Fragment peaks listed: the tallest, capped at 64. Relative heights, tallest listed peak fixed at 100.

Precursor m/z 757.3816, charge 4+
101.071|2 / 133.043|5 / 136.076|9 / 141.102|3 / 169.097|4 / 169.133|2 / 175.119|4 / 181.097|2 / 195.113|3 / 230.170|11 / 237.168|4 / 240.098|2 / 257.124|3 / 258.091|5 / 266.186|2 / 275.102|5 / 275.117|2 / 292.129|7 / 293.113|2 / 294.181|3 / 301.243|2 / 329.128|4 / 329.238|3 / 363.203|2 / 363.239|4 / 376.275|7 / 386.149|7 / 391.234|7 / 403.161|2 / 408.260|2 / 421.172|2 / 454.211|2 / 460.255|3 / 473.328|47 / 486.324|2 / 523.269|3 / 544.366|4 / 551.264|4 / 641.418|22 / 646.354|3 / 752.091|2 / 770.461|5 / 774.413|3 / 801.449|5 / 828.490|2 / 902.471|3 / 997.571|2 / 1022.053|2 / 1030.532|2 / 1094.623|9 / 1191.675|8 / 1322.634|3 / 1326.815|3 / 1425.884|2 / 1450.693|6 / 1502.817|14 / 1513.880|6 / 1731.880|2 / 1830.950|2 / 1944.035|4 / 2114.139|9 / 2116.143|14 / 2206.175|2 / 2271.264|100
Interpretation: [Acetyl]-SYQQQQC[Carbamidomethyl]K[TMT6plex]QPC[Carbamidomethyl]QPPPVC[Carbamidomethyl]PAPK[TMT6plex] [0.99]
Mods: acetylation on the N-terminus, carbamidomethylation on C7, a TMT 6/10/11-plex tag on K8, carbamidomethylation on C11, carbamidomethylation on C17 and a TMT 6/10/11-plex tag on K21
Elemental formula: C125[13C]8H210N34[15N]2O38S3
Mass error: -0.2 ppm
Share of listed intensity explained: 45%
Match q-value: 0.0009
Source protein: Small proline-rich protein 2F (SPRR2F, Q96RM1)
Residues: 2-22
Peak labels: 101.071 (Q immonium), 133.043 (C(cam) immonium), 136.076 (Y immonium), 230.170 (whole tag), 237.168 (y2++), 275.102 (b2-H2O), 293.113 (b2), 294.181 (internal-PPV), 329.128 (internal-C[Carbamidomethyl]PA), 376.275 (y1), 386.149 (internal-QPC[Carbamidomethyl]), 391.234 (internal-PPPV), 403.161 (b3-H2O), 421.172 (b3), 454.211 (internal-PPVC[Carbamidomethyl]), 473.328 (y2), 544.366 (y3), 551.264 (internal-PPPVC[Carbamidomethyl]), 641.418 (y4), 646.354 (internal-QC[Carbamidomethyl]K[TMT6plex]), 774.413 (internal-QQC[Carbamidomethyl]K[TMT6plex]), 801.449 (y5), 997.571 (y7), 1094.623 (y8), 1191.675 (y9), 1322.634 (b8), 1450.693 (b9)

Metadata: organism=Homo sapiens. Conditions of this sample: material: esophageal biopsy; multiplexed: Barrett's esophagus, paired adjacent normal and non-Barrett's control biopsies. The proteins underwent trypsin digestion. The data come from Q Exactive HF-X. Where isotope peaks gave a fragment's charge, it was converted to its singly charged m/z.